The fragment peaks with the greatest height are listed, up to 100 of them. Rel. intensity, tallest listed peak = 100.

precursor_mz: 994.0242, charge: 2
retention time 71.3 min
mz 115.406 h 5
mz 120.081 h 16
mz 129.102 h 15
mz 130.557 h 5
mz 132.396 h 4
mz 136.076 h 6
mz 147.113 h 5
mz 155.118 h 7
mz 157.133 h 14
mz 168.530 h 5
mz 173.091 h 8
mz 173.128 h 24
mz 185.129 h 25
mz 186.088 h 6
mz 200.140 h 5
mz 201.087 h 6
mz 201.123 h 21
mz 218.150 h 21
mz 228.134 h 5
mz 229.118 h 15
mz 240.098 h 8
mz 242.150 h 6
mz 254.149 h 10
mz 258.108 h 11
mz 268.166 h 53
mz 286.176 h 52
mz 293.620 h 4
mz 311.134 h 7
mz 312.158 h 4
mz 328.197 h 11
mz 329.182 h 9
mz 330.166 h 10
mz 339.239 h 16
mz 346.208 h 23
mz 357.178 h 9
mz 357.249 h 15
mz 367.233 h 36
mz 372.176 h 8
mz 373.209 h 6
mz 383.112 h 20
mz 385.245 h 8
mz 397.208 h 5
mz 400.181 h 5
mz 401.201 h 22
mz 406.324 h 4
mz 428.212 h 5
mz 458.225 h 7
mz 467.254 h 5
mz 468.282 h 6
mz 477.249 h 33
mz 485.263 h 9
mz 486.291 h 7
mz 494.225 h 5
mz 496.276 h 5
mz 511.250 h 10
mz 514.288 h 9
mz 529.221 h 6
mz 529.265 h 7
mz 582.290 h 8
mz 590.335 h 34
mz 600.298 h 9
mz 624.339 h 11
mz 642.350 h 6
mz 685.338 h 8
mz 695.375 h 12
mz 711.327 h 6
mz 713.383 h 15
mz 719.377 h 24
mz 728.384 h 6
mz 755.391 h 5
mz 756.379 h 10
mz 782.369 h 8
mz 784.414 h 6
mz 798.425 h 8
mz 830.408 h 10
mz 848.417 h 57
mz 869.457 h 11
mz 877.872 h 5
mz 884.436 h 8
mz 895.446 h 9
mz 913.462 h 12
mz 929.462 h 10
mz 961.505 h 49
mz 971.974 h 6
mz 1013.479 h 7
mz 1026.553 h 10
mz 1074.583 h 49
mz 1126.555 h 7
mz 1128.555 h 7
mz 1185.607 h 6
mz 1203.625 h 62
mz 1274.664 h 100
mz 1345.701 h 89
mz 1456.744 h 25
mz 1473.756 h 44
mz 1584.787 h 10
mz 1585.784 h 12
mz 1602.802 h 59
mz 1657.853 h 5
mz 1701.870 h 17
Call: IATVEQAAELIEELMQAK
Confidence in the match: 99%
Theoretical neutral mass: 1986.0343 Da
Error: -0.2 ppm
Share of listed intensity explained: 79%
Observed mass: 1986.034 Da
Residues whose order the peaks leave open: I1-A2
Annotation: 129.102 -> y1-H2O, 147.113 -> y1, 157.133 -> a2, 173.091 -> AT internal, 185.129 -> b2, 200.140 -> y2-H2O, 201.087 -> AE internal, 201.123 -> y2-NH3, 218.150 -> y2, 229.118 -> VE internal, 240.098 -> EQ-H2O internal, 258.108 -> EQ internal, 268.166 -> b3-H2O, 286.176 -> b3, 312.158 -> TVE-H2O internal, 328.197 -> y3-H2O, 329.182 -> y3-NH3, 330.166 -> TVE internal, 346.208 -> y3, 357.178 -> VEQ internal, 357.249 -> a4, 367.233 -> b4-H2O, 372.176 -> IEE internal, 385.245 -> b4, 400.181 -> EQAA internal, 401.201 -> ATVE internal, 428.212 -> VEQA internal, 458.225 -> TVEQ internal, 477.249 -> y4, 485.263 -> ELIE internal, 486.291 -> a5, 496.276 -> b5-H2O, 514.288 -> b5, 590.335 -> y5, 624.339 -> b6-H2O, 642.350 -> b6, 695.375 -> b7-H2O, 713.383 -> b7, 719.377 -> y6, 728.384 -> y13-H2O^2+, 784.414 -> b8, 830.408 -> y7-H2O, 848.417 -> y7, 895.446 -> b9-H2O, 913.462 -> b9, 961.505 -> y8, 1026.553 -> b10, 1074.583 -> y9, 1185.607 -> y10-H2O, 1203.625 -> y10, 1274.664 -> y11, 1345.701 -> y12, 1456.744 -> y13-NH3, 1473.756 -> y13, 1584.787 -> y14-H2O, 1585.784 -> y14-NH3, 1602.802 -> y14, 1701.870 -> y15

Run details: Sample details: organism: Brassica napus; material: rapeseed protein isolate; extract: alkaline extraction, acid precipitation, soluble at pH 7.2, ultrafiltration 3 kDa. Digestion was done with trypsin. Fragmentation was carried out by HCD, with Orbitrap Exploris 480 as the instrument.